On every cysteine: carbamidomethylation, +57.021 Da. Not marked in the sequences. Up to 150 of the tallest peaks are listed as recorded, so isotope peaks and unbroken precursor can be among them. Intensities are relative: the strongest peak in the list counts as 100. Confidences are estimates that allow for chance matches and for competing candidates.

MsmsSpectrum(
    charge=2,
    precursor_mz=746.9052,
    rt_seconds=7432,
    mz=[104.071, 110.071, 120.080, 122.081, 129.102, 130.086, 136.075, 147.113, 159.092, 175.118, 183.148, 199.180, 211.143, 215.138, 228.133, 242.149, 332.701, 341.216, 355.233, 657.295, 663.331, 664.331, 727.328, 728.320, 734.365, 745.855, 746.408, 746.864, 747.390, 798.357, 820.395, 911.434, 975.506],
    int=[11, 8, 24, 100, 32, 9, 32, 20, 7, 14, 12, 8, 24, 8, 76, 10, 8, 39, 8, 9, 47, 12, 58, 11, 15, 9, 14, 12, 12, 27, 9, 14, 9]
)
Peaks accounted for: 175.12 is y1+ +R | 727.33 is y7+ | 798.36 is y8+ +A | 911.43 is y9+ +L | 228.13 is b2+ +LN | 341.22 is b3+ +L | 663.33 is y7-CH4SO+ | 734.37 is y8-CH4SO+ | 975.51 is y10-CH4SO+ | 355.23 is LLQ internal | 110.07 is imm(H) | 664.33 is y7-CH4SO+ 13C
Best match: LNLLQLAPGGHM(ox)GR
Certainty: highly likely
Modifications: oxidation on M12 | Matched intensity: 46% | Cleavages seen: 6 of 13 | Order taken from the database: L1-N2, L4-Q5, P8-G13

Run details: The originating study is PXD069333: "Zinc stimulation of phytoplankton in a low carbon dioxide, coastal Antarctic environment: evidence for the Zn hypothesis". Recorded for this sample: organism: marine phytoplankton community (marine metagenome); material: seawater particulate biomass on GFF filter; setting: coastal Antarctic surface ocean, shipboard incubation; treatment: iron. Proteins were digested with trypsin. Data acquired on Orbitrap Fusion.